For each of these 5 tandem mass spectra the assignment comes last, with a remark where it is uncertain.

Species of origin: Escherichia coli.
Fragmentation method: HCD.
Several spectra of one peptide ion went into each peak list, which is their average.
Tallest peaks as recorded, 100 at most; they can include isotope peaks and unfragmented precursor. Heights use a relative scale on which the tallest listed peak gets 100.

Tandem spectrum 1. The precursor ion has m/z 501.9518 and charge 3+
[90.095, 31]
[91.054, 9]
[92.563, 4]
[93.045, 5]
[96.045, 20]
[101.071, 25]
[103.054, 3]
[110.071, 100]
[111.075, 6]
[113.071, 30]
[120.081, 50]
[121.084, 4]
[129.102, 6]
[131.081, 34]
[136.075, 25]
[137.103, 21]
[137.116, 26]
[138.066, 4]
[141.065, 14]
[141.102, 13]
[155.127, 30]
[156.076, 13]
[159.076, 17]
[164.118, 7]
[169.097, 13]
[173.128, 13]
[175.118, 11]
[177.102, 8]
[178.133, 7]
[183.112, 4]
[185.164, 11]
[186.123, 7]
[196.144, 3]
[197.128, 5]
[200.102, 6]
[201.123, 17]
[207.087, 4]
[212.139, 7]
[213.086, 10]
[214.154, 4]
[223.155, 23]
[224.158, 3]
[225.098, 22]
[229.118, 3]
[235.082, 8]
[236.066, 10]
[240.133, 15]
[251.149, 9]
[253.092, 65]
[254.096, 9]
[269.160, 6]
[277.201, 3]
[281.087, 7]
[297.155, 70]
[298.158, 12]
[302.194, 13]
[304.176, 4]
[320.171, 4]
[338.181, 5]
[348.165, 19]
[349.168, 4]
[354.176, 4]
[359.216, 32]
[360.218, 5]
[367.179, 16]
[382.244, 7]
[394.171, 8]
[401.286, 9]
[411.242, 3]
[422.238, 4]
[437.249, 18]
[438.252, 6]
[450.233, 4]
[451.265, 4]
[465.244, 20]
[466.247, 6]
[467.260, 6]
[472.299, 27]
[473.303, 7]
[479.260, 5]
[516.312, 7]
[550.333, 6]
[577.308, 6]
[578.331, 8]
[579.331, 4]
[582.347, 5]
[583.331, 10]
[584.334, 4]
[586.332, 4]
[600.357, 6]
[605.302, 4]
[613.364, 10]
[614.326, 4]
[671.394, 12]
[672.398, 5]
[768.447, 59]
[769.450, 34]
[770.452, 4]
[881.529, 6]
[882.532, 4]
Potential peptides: {"GTVIDHIPAQIGFK[+8.0142]": "99%"}
Fragment matches: [(101.07, "imm. Q"), (110.07, "imm. H"), (111.08, "imm. H isotope"), (120.08, "imm. F"), (121.08, "imm. F isotope"), (131.08, "a2"), (137.12, "y1-H2O"), (141.07, "b2-H2O"), (155.13, "y1"), (159.08, "b2"), (240.13, "b3-H2O"), (297.16, "internal PAQ"), (298.16, "internal PAQ isotope"), (302.19, "y2"), (359.22, "y3"), (360.22, "y3 isotope"), (465.24, "internal VIDH"), (466.25, "internal VIDH isotope"), (467.26, "internal PAQIG"), (472.30, "y4"), (473.30, "y4 isotope"), (479.26, "internal IDHI"), (583.33, "y5-NH3"), (584.33, "y5-NH3 isotope"), (600.36, "y5"), (605.30, "b6-H2O"), (614.33, "internal PAQIGF"), (671.39, "y6"), (672.40, "y6 isotope"), (768.45, "y7"), (769.45, "y7 isotope"), (770.45, "y7 2nd isotope"), (881.53, "y8"), (882.53, "y8 isotope")]

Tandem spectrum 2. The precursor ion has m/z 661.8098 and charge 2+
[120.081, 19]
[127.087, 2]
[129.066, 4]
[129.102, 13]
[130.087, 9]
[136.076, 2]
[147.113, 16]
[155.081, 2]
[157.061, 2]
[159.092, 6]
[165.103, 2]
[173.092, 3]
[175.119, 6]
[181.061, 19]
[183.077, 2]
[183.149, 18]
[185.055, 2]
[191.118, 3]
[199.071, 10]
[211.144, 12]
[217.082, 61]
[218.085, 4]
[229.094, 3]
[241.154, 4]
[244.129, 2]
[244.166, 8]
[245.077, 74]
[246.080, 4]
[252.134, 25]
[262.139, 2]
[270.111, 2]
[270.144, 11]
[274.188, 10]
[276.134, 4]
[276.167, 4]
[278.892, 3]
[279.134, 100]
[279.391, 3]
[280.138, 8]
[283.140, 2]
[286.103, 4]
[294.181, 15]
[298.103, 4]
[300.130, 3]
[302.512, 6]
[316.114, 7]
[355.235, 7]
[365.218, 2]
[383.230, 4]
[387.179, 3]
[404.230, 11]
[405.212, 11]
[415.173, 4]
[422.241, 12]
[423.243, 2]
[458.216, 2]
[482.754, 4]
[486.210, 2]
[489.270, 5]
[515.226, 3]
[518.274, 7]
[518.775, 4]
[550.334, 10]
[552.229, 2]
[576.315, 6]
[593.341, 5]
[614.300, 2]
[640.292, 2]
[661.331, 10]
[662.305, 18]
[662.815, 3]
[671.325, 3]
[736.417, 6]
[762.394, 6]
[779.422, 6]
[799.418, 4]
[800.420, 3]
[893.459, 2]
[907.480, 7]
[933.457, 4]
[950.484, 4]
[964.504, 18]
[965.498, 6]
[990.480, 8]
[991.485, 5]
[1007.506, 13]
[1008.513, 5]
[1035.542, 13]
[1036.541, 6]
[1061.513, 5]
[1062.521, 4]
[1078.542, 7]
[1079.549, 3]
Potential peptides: {"DEAGGNWK[+43.0058]QFK": "99%"}
Fragment matches: [(120.08, "imm. F"), (129.07, "internal AG"), (129.10, "y1-H2O"), (130.09, "y1-NH3"), (147.11, "y1"), (159.09, "imm. W"), (217.08, "a2"), (218.09, "a2 isotope"), (229.09, "internal GGN"), (245.08, "b2"), (246.08, "b2 isotope"), (276.13, "internal QF"), (276.17, "y2-H2O"), (294.18, "y2"), (298.10, "b3-H2O"), (300.13, "internal AGGN"), (316.11, "b3"), (404.23, "y3-H2O"), (405.21, "y3-NH3"), (415.17, "internal GGNW"), (422.24, "y3"), (423.24, "y3 isotope"), (515.23, "b9²⁺"), (576.32, "y4-NH3"), (593.34, "y4"), (762.39, "y5-NH3"), (779.42, "y5"), (893.46, "y6"), (933.46, "y7-NH3"), (950.48, "y7"), (990.48, "y8-NH3"), (991.49, "y8-NH3 isotope"), (1007.51, "y8"), (1008.51, "y8 isotope"), (1061.51, "y9-NH3"), (1062.52, "y9-NH3 isotope"), (1078.54, "y9"), (1079.55, "y9 isotope")]

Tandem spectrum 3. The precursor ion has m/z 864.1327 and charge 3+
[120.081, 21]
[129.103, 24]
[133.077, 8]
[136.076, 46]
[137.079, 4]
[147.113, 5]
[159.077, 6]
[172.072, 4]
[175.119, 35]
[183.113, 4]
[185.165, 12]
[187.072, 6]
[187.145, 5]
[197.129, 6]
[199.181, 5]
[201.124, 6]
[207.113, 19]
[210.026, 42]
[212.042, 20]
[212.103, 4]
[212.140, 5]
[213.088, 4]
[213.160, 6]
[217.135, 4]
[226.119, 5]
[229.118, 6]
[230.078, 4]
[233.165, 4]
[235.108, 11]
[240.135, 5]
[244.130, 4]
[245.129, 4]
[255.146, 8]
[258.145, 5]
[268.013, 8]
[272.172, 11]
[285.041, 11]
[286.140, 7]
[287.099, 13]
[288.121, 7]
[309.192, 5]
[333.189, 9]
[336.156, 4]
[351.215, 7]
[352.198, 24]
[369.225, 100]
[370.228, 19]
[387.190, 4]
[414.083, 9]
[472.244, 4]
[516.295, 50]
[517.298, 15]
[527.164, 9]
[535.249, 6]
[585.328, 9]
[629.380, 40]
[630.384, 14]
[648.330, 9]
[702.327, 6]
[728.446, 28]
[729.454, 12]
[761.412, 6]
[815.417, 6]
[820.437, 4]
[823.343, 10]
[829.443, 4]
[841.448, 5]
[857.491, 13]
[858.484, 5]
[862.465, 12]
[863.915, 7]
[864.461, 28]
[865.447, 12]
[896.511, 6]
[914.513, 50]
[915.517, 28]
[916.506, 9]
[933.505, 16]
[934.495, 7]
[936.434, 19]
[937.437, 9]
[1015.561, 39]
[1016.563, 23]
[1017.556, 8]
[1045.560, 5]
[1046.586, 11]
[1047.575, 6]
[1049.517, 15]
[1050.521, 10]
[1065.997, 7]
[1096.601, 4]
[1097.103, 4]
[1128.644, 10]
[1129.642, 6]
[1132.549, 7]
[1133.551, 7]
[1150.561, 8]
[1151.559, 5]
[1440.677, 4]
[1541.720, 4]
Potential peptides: {"GNDITALRPYLSDKLATLLSDASR": "99%"}
Fragment matches: [(136.08, "imm. Y"), (137.08, "imm. Y isotope"), (172.07, "b2"), (175.12, "y1"), (245.13, "y2-NH3"), (287.10, "b3"), (333.19, "y3"), (535.25, "y5"), (648.33, "y6"), (761.41, "y7"), (820.44, "b15-H2O²⁺"), (829.44, "b15²⁺"), (841.45, "b8"), (862.47, "y8"), (933.51, "y9"), (934.50, "y9 isotope"), (1046.59, "y10"), (1047.58, "y10 isotope")]

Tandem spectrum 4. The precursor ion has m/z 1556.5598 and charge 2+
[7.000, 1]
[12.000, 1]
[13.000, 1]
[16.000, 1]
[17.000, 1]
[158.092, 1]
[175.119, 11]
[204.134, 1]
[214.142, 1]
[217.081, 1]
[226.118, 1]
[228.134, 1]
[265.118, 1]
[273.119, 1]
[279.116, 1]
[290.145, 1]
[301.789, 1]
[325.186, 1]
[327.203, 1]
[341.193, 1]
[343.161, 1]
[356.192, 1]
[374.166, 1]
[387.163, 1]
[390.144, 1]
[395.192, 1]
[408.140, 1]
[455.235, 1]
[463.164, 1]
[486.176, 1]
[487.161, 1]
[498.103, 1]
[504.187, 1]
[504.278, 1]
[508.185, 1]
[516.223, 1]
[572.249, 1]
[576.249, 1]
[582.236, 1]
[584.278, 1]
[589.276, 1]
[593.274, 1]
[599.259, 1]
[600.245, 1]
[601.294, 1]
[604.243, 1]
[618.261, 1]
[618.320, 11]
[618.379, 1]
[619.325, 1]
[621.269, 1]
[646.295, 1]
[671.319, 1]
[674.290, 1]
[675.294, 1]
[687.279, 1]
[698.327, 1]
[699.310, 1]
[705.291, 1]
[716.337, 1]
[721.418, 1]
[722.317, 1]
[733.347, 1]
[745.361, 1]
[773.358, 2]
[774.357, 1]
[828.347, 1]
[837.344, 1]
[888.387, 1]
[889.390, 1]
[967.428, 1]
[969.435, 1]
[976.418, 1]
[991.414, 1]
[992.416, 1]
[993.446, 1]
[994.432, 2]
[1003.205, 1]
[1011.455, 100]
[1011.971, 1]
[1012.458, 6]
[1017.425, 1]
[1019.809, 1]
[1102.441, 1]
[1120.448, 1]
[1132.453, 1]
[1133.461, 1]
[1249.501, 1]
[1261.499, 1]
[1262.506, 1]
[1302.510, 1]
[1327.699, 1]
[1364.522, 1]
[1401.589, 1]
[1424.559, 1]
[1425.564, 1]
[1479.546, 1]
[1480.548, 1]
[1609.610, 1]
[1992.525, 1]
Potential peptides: no confident match

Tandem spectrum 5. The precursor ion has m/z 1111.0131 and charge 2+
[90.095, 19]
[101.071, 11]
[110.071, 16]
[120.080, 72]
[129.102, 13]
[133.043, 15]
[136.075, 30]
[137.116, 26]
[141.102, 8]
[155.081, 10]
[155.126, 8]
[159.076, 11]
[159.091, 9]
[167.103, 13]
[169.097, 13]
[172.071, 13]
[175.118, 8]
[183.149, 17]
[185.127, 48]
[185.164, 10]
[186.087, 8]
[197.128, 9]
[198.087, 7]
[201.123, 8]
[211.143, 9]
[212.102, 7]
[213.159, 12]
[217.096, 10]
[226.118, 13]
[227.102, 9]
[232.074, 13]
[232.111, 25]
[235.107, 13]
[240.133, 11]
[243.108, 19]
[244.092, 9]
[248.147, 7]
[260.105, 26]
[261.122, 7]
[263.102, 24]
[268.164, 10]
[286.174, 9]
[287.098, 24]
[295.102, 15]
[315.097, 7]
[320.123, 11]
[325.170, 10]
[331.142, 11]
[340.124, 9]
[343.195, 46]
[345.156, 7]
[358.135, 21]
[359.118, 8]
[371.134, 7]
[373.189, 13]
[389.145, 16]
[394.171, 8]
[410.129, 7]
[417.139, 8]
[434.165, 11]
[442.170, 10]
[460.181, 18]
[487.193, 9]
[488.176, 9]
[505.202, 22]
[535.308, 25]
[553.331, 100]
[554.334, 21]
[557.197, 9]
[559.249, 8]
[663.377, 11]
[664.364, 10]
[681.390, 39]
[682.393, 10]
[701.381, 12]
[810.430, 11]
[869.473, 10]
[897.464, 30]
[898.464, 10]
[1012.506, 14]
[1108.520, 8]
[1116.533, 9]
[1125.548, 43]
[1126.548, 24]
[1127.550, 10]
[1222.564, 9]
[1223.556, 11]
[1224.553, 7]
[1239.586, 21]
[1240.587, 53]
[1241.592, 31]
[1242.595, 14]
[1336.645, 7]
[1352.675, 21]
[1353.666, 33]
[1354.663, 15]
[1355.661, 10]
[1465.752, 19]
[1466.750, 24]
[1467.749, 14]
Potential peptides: {"FDGNAC[+57.0215]VLLN[+0.9840]NNSEQ[+0.9840]PIGTR": "30%", "FDGNAC[+57.0215]VLLN[+0.9840]N[+0.9840]NSEQPIGTR": "25%", "FDGNAC[+57.0215]VLLN[+0.9840]NN[+0.9840]SEQPIGTR": "20%"}
The peaks do not settle the modification site.
Fragment matches (top candidate): [(120.08, "imm. F"), (133.04, "imm. C(cam)"), (175.12, "y1"), (235.11, "a2"), (263.10, "b2"), (320.12, "b3"), (417.14, "b4-NH3"), (434.17, "b4"), (487.19, "b5-H2O"), (488.18, "b5-NH3"), (505.20, "b5"), (1116.53, "y10")]